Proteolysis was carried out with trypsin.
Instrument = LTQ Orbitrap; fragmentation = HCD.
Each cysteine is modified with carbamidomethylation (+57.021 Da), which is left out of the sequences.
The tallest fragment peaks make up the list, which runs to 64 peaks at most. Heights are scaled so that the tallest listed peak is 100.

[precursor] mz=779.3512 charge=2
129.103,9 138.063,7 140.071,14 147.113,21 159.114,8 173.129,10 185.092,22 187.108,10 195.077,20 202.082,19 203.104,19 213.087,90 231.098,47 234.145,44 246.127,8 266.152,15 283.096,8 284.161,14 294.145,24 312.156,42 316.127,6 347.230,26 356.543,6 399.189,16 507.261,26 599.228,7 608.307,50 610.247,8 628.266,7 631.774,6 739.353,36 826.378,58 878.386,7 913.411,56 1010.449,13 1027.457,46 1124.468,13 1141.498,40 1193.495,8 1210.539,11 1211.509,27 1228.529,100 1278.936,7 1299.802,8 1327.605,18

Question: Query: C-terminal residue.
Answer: That is lysine (K).

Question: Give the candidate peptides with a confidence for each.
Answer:
1) ETVSEVSSMTCLSK (90%)

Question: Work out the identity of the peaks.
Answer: 213.087: b2-H2O | 826.378: y7 | 913.411: y8 | 608.307: y5 | 231.098: b2 | 234.145: y2 | 312.156: b3-H2O | 739.353: y6 | 347.230: y3 | 507.261: y4 | 147.113: y1 | 203.104: a2 | 399.189: b4-H2O | 1210.539: y11-H2O | 187.108: internal VS | 129.103: y1-H2O | 159.114: internal VS-CO